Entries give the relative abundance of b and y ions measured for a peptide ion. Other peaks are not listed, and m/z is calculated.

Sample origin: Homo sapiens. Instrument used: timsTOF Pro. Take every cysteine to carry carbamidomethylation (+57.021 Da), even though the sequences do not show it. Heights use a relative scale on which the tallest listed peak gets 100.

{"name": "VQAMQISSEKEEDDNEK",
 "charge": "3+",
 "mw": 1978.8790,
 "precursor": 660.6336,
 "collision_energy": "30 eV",
 "mz_array": [228.134,299.171,390.198,430.212,505.225,558.270,568.241,611.757,620.252,655.273,711.815,749.295,775.844,841.365,876.883,878.337,940.913,1006.432,1135.475,1222.507,1309.539,1422.623],
 "intensity_array": [78,41,21,9,18,16,37,38,23,67,28,20,54,37,100,21,26,18,19,14,27,28],
 "ion": ["b2","b3","y3","b4","y4","b5","y9^2","y10^2","y5","y11^2","y12^2","y6","y13^2","y14^2","y15^2","y7","y16^2","y8","y9","y10","y11","y12"]}

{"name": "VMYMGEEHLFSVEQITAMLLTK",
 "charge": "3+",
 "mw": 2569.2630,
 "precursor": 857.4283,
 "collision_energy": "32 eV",
 "mz_array": [231.116,361.245,394.180,445.773,474.329,509.802,525.220,574.323,605.369,623.857,662.789,676.406,711.284,712.323,776.844,777.454,840.873,890.538,897.415,947.939,983.458,995.022,1018.597,1023.532,1048.978,1089.053,1147.639,1162.062,1170.584,1212.586,1237.538,1324.570],
 "intensity_array": [45,65,75,33,40,45,30,35,43,60,50,34,18,54,41,100,50,63,31,22,80,39,55,75,30,31,43,23,29,35,17,21],
 "ion": ["b2","y3","b3","y8^2","y4","y9^2","b4","y10^2","y5","y11^2","b11^2","y6","b6","b12^2","b13^2","y7","b14^2","y8","b15^2","b16^2","b17^2","y17^2","y9","y18^2","b18^2","y19^2","y10","b20^2","y20^2","b21^2","b10","b11"]}

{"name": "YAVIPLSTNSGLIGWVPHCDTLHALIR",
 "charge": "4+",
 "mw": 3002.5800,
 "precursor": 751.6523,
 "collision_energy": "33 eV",
 "mz_array": [235.108,334.176,447.260,549.790,609.383,666.846,809.420,837.930,894.472,1098.572,1332.684],
 "intensity_array": [30,100,25,83,43,45,62,71,35,46,23],
 "ion": ["b2","b3","b4","y9^2","y5","y11^2","y13^2","y14^2","y15^2","y9","y11"]}

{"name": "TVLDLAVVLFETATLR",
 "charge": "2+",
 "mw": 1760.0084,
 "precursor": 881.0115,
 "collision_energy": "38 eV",
 "mz_array": [201.123,288.203,314.207,389.251,429.234,460.288,542.318,561.336,613.356,690.378,712.424,811.492,837.446,924.576,950.531,1049.599,1071.645,1148.667,1200.688,1219.704,1447.816,1560.900],
 "intensity_array": [24,23,18,32,16,30,36,20,100,48,66,30,59,15,16,72,25,31,2,26,6,2],
 "ion": ["b2","y2","b3","y3","b4","y4","b5","y5","b6","y6","b7","b8","y7","b9","y8","y9","b10","y10","b11","y11","y13","y14"]}

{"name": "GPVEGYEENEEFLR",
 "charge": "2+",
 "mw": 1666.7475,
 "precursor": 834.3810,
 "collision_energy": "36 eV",
 "mz_array": [254.150,288.203,383.193,435.271,440.214,564.314,603.277,693.357,732.320,807.400,861.362,936.442,975.405,1065.485,1104.448,1228.548,1233.491,1285.570,1414.612,1513.681],
 "intensity_array": [35,40,78,49,69,36,54,15,100,35,31,31,19,31,10,19,12,11,16,9],
 "ion": ["b3","y2","b4","y3","b5","y4","b6","y5","b7","y6","b8","y7","b9","y8","b10","y9","b11","y10","y11","y12"]}

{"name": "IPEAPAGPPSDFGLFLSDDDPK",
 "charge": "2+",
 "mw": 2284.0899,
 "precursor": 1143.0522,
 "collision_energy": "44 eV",
 "mz_array": [244.166,579.314,636.335,789.362,936.431,1106.536,1253.605],
 "intensity_array": [98,47,100,47,35,49,38],
 "ion": ["y2","b6","b7","y7","y8","y10","y11"]}

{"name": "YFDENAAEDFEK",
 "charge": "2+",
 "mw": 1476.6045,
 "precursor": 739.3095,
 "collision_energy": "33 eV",
 "mz_array": [311.139,426.166,538.251,555.209,667.293,669.251,738.330,740.289,809.368,811.326,923.411,1052.453,1167.480,1314.548],
 "intensity_array": [62,100,58,7,72,47,81,56,84,74,54,39,70,37],
 "ion": ["b2","b3","y4","b4","y5","b5","y6","b6","y7","b7","y8","y9","y10","y11"]}

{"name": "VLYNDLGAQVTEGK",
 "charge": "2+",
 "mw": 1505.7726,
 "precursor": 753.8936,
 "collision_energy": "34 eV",
 "mz_array": [376.223,434.225,490.266,533.293,605.293,661.352,718.377,732.389,789.410,846.436,902.494,1017.521,1131.564,1294.627],
 "intensity_array": [24,45,36,18,27,35,22,100,52,22,16,45,47,21],
 "ion": ["b3","y4","b4","y5","b5","y6","b6","y7","y8","b8","y9","y10","y11","y12"]}

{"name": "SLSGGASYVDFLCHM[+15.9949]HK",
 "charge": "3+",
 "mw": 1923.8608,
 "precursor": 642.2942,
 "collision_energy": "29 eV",
 "mz_array": [284.172,288.155,364.652,431.207,473.235,494.728,683.308,726.824,728.297,790.853,819.364,841.381,862.880,988.449,1103.476,1202.545],
 "intensity_array": [95,67,60,86,100,64,29,59,35,31,81,41,66,60,7,90],
 "ion": ["y2","b3","y5^2","y3","b6","y7^2","y10^2","y11^2","y5","y13^2","y14^2","y6","y15^2","y7","y8","y9"]}

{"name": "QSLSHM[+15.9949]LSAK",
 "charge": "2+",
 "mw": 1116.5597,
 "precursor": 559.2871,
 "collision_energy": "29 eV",
 "mz_array": [305.182,418.266,700.308,702.360,789.392,902.476,989.508],
 "intensity_array": [100,55,97,98,72,23,79],
 "ion": ["y3","y4","b6","y6","y7","y8","y9"]}

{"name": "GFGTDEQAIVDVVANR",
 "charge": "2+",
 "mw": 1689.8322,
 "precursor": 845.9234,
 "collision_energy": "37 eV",
 "mz_array": [205.097,262.119,289.162,360.199,363.166,459.267,478.193,558.336,607.236,673.363,735.294,772.431,806.332,885.515,919.416,956.552,1018.484,1084.611,1133.511,1213.654,1232.579,1328.680,1331.648,1429.728,1486.750],
 "intensity_array": [37,9,30,27,84,48,40,12,43,77,26,85,23,48,38,100,44,39,3,19,7,10,8,3,17],
 "ion": ["b2","b3","y2","y3","b4","y4","b5","y5","b6","y6","b7","y7","b8","y8","b9","y9","b10","y10","b11","y11","b12","y12","b13","y13","y14"]}